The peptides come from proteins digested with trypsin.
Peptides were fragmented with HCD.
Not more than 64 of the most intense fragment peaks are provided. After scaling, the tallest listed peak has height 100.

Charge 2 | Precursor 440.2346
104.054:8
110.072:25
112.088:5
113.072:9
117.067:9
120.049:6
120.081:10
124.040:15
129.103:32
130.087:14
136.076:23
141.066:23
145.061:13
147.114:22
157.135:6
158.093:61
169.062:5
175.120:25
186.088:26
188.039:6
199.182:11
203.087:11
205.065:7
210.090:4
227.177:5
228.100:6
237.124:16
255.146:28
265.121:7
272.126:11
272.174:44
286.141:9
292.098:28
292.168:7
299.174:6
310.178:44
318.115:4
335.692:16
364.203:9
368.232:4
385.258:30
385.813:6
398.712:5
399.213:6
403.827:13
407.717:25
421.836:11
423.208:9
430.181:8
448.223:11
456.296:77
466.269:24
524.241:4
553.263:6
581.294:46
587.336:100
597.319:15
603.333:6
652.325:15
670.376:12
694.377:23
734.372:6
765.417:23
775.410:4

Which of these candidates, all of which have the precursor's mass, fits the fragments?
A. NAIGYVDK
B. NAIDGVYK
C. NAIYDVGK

NAIDGVYK, listed as B. The counts of b and y ions that match are 6 for A, 8 for B and 6 for C.

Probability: 99%
Assignments: 158.093 = a2, 581.294 = y5, 310.178 = y2, 129.103 = y1-18, 186.088 = b2, 466.269 = y4, 694.377 = y6, 765.417 = y7, 136.076 = imm. Y, 147.114 = y1, 130.087 = y1-17, 272.126 = int(DGV), 286.141 = int(IDG), 292.168 = y2-18, 553.263 = b6-17, 299.174 = b3, 169.062 = b2-17